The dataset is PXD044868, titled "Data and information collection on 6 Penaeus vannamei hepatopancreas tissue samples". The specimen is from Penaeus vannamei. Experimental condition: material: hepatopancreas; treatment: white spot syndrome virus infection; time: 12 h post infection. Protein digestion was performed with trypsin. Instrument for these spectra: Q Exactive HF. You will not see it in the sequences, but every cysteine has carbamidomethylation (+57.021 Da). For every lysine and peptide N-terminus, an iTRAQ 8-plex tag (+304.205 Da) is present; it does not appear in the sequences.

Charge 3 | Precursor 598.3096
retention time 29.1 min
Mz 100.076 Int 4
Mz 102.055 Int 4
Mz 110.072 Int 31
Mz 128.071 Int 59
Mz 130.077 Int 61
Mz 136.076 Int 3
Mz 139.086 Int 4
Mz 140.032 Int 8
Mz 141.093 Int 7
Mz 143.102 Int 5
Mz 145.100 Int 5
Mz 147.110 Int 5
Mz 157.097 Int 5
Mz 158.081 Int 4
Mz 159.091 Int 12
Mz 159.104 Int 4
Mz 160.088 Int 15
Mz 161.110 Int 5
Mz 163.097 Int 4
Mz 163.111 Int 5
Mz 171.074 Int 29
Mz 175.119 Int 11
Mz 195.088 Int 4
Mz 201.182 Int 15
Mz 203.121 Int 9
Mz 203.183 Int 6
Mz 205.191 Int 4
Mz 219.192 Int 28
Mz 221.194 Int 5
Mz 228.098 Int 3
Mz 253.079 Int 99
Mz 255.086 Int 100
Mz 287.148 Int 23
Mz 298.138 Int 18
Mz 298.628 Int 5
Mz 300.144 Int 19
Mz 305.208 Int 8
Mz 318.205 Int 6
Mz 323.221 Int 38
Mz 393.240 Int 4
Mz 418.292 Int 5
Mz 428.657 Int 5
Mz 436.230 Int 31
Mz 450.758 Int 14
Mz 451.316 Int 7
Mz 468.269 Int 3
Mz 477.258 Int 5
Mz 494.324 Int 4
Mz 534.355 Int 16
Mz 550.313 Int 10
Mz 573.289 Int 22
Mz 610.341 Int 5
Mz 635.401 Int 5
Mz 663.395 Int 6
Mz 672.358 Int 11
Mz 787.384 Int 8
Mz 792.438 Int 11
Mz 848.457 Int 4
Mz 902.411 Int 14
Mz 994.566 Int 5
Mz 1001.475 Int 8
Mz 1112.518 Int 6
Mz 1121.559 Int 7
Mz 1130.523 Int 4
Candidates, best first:
- TSGLEVDDVHGGFR (prob. 0.99)
Modified residues: only the fixed ones
Matched intensity: 24%
Cleavages seen: 9 of 13
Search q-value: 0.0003
Peaks accounted for:
y4	436.23
immonium H	110.07
y5++	287.15
y5	573.29
y8	902.41
y6	672.36
y1	175.12
b5	792.44
b3	550.31
y7	787.38
y9	1001.48
b8	1121.56
b4	663.40
y10-H2O	1112.52
a4	635.40
immonium E	102.06
y10	1130.52